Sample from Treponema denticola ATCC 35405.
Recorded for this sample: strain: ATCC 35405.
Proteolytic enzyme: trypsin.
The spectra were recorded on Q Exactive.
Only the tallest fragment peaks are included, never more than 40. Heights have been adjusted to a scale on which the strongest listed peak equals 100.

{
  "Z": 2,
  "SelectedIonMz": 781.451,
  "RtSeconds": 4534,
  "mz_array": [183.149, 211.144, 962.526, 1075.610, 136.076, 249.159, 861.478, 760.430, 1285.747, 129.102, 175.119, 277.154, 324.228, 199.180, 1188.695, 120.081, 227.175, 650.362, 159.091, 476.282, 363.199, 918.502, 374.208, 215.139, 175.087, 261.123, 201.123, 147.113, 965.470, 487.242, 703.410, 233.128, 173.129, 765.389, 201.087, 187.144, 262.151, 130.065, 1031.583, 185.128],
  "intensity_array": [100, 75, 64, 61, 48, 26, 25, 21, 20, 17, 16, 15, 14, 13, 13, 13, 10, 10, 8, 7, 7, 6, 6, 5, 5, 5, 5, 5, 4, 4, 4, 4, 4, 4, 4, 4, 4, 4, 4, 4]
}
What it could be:
1. LYPIITTGNIITSR (confidence 99%)
Modifications: none | Calculated monoisotopic mass: 1560.8875 Da | Explained intensity: 85% | Bonds covered: 11 of 13 | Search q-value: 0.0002 | From protein: AAA+ ATPase domain-containing protein (TDE_0582, Q73Q62) | Position in protein: 201-214 | Organism: Treponema denticola | Neutral mass: 1560.887 Da | Order not fixed by the main ion series: L1-Y2, N9-I10
What each peak is: y1 at 175.119, y2 at 262.151, y3 at 363.199, y4 at 476.282, y6 at 703.410, y7 at 760.430, y8 at 861.478, y9 at 962.526, y10 at 1075.610, y11 at 1188.695, y12 at 1285.747, b2 at 277.154, b3 at 374.208, a2 at 249.159, internal-PI-CO at 183.149, internal-IT-CO at 187.144, internal-II-CO at 199.180, internal-PI at 211.144, internal-IT at 215.139, internal-II at 227.175, internal-YP-CO at 233.128, internal-YP at 261.123, internal-PII at 324.228, immonium Y at 136.076